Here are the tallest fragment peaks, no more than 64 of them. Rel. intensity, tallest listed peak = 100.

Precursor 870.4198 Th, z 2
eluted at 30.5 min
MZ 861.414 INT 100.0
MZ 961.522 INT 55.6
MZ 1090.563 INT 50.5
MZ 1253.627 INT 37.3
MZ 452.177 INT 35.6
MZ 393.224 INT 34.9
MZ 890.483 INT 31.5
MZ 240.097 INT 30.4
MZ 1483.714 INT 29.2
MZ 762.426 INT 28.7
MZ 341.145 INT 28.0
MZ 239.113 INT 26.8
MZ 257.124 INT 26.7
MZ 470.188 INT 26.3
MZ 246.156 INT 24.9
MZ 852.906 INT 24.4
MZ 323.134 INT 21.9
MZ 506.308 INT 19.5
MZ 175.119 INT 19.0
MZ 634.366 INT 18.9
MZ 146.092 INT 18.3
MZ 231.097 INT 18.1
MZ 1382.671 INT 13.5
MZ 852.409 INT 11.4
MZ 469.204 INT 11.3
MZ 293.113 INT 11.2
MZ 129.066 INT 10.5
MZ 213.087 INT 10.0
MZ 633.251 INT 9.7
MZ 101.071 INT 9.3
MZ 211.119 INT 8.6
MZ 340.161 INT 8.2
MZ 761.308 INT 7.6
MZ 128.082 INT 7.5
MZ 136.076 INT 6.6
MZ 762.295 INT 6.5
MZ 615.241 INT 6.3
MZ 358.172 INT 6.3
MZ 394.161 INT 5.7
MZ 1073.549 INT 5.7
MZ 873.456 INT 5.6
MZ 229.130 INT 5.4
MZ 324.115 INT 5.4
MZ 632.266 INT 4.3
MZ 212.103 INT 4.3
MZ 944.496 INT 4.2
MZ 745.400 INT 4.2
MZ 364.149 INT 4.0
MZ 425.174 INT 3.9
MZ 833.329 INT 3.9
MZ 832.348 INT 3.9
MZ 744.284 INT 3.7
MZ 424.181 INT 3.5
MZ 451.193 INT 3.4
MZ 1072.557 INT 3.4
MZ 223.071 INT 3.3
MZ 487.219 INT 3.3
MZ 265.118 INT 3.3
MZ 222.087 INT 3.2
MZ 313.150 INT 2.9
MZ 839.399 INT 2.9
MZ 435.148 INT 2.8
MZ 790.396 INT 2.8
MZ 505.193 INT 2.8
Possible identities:
#1 QQTEYEAQQQLFAR	almost certain
Modified residues: none
Formula: C75H114N22O26
Precursor mass error: -1.4 ppm
Cleavages seen: 12 of 13
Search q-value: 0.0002
Organism: Toxoplasma gondii
Measured neutral mass: 1738.825 Da
Explained peaks:
a_1	101.07
immonium Y	136.08
y_1	175.12
internal-TE-H2O	213.09
a_2	229.13
internal-TE	231.10
b_2-H2O	239.11
b_2-NH3	240.10
y_2	246.16
b_2	257.12
internal-EY-CO	265.12
internal-EY	293.11
b_3-H2O	340.16
b_3-NH3	341.15
b_3	358.17
internal-YEA	364.15
y_3	393.22
internal-TEY	394.16
b_4-H2O	469.20
b_4-NH3	470.19
b_4	487.22
y_4	506.31
b_5-H2O	632.27
b_5-NH3	633.25
y_5	634.37
y_6-NH3	745.40
b_6-H2O	761.31
b_6-NH3	762.30
y_6	762.43
b_7-H2O	832.35
b_7-NH3	833.33
prec-H2O++	861.41
y_7-NH3	873.46
y_7	890.48
y_8-NH3	944.50
y_8	961.52
y_9-H2O	1072.56
y_9	1090.56
y_10	1253.63
y_11	1382.67
y_12	1483.71

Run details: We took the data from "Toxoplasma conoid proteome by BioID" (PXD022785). Species: Toxoplasma gondii RH. The sample: strain: RH Δku80 TATi; material: tachyzoites; treatment: biotin; dose: 150 µM; time: 24 h; medium: ED1 medium in human foreskin fibroblasts; extract: streptavidin pulldown. Protein cleavage by trypsin. Note that the instrument was Q Exactive.